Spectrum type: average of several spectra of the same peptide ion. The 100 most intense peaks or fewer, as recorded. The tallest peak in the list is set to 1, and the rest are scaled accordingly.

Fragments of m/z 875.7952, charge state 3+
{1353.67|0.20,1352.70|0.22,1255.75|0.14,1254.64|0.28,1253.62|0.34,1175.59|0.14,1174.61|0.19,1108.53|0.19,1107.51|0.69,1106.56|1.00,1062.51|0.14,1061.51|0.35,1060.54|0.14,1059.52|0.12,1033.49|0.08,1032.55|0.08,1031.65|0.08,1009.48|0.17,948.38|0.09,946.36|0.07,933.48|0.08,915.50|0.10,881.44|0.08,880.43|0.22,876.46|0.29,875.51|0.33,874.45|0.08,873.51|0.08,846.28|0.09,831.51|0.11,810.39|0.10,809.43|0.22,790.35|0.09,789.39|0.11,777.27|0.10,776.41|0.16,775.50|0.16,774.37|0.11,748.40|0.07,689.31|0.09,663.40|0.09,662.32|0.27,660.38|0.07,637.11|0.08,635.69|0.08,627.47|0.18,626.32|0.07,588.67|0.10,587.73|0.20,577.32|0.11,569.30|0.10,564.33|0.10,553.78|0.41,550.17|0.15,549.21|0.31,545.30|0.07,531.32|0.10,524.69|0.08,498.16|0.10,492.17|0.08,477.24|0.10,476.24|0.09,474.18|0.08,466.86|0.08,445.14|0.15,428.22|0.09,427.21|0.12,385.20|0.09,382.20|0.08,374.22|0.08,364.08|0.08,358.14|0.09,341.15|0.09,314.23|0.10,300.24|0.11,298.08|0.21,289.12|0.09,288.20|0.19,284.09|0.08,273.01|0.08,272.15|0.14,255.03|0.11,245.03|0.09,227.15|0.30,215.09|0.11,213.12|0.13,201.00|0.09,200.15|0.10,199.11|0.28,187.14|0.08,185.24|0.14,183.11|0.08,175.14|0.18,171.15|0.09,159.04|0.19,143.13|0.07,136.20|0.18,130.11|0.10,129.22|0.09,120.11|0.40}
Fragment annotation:
175.14,y(1) +R
272.15,y(2) +P
492.17,y(4) +GY
549.21,y(5) +G
662.32,y(6) +I
809.43,y(7) +F
880.43,y(8) +A
1009.48,y(9) +E
1106.56,y(10) +P
553.78,y(10)(2+)
1253.62,y(11) +F
627.47,y(11)(2+)
1352.70,y(12) +V
227.15,b(2) +LI
427.21,b(4) +AE
569.30,b(6) +AA
626.32,b(7) +G
789.39,b(8) +Y
933.48,b(10) +GS
1061.51,b(11) +Q
1174.61,b(12) +L
587.73,b(12)(2+)
873.51,b(17)(2+)
474.18,y(4)-H2O
199.11,a(2)
1033.49,a(11)
120.11,imm. F
136.20,imm. Y
550.17,y(5) M+1
663.40,y(6) M+1
810.39,y(7) M+1
1062.51,b(11) M+1
1107.51,y(10) M+1
1175.59,b(12) M+1
1254.64,y(11) M+1
1353.67,y(12) M+1
Potential peptides:
#1 LIAEAAGYGSQLVVFPEAFIGGYPR (very high, 99%)
Elemental formula: C124H185N29O34
Theoretical neutral mass: 2624.3639 Da
Backbone bonds with an ion: 19 of 24
Order not shown by the fragments: A3-E4, G9-S10, G22-Y23

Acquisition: The origin of the sample is Zea mays. The technique used to fragment the peptides was HCD. Fragment tolerance: 0.5 m/z.